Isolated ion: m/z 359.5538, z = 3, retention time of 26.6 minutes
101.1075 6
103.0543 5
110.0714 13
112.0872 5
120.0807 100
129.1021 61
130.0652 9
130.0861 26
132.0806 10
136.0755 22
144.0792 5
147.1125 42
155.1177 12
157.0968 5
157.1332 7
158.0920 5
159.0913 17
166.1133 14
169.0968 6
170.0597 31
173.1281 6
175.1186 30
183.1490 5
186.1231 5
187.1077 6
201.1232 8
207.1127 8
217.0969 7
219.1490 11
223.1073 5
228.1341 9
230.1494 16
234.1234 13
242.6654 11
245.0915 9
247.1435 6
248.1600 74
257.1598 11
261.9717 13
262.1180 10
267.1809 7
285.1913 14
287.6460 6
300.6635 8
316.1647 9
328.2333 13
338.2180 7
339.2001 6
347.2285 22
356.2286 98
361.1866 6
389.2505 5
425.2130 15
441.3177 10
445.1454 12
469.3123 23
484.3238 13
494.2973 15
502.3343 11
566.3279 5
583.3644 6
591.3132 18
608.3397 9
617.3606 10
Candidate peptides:
1) KGVAINFVTK | almost certain, 99%
Elemental formula: C50H85N13O13 | Error: +0.5 ppm | Explained intensity: 65% | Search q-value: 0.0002 | Stretches of unproven order: K1-G2
Annotated peaks: {"F immonium": 120.0807, "b4": 356.2286, "y2": 248.1600, "y1-H2O": 129.1021, "y1": 147.1125, "y1-NH3": 130.0861, "b5": 469.3123, "y3": 347.2285, "y5-NH3": 591.3132, "y2-H2O": 230.1494, "y4": 494.2973, "b3": 285.1913, "a4": 328.2333, "internal-NF-CO": 234.1234, "internal-FV-CO": 219.1490, "internal-NF": 262.1180, "a5": 441.3177, "y5": 608.3397, "internal-IN": 228.1341, "internal-VT": 201.1232, "b3-H2O": 267.1809, "b4-H2O": 338.2180, "b2-NH3": 169.0968, "internal-NFV": 361.1866, "internal-FV": 247.1435, "internal-VT-CO": 173.1281, "b4-NH3": 339.2001, "a1": 101.1075, "b6-NH3": 566.3279, "b2": 186.1231, "internal-GV": 157.0968}

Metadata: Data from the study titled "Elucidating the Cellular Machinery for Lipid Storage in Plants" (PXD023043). Sampled organism(s): Nicotiana benthamiana. Experimental condition: material: leaf GFP affinity capture eluate; extract: GFP-Trap pull-down, in-gel trypsin digest. Enzyme used for proteolysis: trypsin. The data come from Q Exactive.